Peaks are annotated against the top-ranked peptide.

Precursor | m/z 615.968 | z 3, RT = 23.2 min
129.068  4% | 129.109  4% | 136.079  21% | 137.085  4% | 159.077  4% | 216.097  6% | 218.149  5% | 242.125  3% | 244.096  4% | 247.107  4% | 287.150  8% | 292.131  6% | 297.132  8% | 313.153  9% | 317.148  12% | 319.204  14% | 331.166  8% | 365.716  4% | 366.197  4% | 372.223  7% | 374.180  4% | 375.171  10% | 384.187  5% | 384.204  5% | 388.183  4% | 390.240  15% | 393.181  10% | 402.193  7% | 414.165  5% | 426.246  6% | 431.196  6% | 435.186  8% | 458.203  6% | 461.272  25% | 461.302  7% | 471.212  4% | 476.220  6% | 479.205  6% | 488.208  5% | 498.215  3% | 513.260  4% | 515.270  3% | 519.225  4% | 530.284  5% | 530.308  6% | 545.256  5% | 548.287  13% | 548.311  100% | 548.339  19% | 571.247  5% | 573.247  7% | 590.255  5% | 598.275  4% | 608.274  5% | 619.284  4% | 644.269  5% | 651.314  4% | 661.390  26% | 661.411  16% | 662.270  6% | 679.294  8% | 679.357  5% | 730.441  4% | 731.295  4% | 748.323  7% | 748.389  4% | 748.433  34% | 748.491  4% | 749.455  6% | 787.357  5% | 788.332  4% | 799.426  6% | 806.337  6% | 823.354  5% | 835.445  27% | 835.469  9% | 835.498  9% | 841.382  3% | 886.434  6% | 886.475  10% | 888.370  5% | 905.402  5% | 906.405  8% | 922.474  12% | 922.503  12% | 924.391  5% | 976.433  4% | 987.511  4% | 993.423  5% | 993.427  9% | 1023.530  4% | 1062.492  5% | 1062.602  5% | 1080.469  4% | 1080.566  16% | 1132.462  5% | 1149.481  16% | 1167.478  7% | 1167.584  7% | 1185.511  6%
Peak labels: 218.149 is y2 +AK | 319.204 is y3 +T | 390.240 is y4 +A | 461.272 is y5 +A | 548.311 is y6 +S | 661.390 is y7 +I | 748.433 is y8 +S | 835.445 is y9 +S | 922.474 is y10 +S | 1023.530 is y11 +T | 1080.566 is y12 +G | 1167.584 is y13 +S | 129.068 is b2 +AG | 292.131 is b3 +Y | 393.181 is b4 +T | 608.274 is b6 +TN | 679.294 is b7 +A | 823.354 is b9 +SG | 924.391 is b10 +T | 1185.511 is b13 +SSS | 372.223 is y4-H2O | 530.284 is y6-H2O | 730.441 is y8-H2O | 365.716 is y8-H2O++ | 366.197 is y8-NH3++ | 375.171 is b4-H2O | 476.220 is b5-H2O | 590.255 is b6-H2O | 662.270 is b7-NH3 | 748.323 is b8-H2O | 806.337 is b9-NH3 | 906.405 is b10-H2O | 993.427 is b11-H2O | 1080.469 is b12-H2O | 1167.478 is b13-H2O | 651.314 is a7 | 159.077 is internal AS | 216.097 is internal TN | 317.148 is internal TTN | 331.166 is internal SAAT | 388.183 is internal TTNA | 136.079 is immonium Y | 137.085 is immonium Y isotope
Putative peptide: AGYTTNASGTSSSISAATAK
Confidence: high
Modifications: none; Molecular formula: C75H124N22O32; Calculated mass: 1844.8752 Da; Explained intensity: 58%; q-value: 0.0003; Neutral mass: 1844.882 Da; Order not shown by the fragments: A1-G2, T5-N6, A19-K20

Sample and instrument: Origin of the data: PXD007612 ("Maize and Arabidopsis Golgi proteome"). The study's record names Arabidopsis thaliana and Zea mays. The peptides result from digestion with trypsin. The instrument was TripleTOF 5600.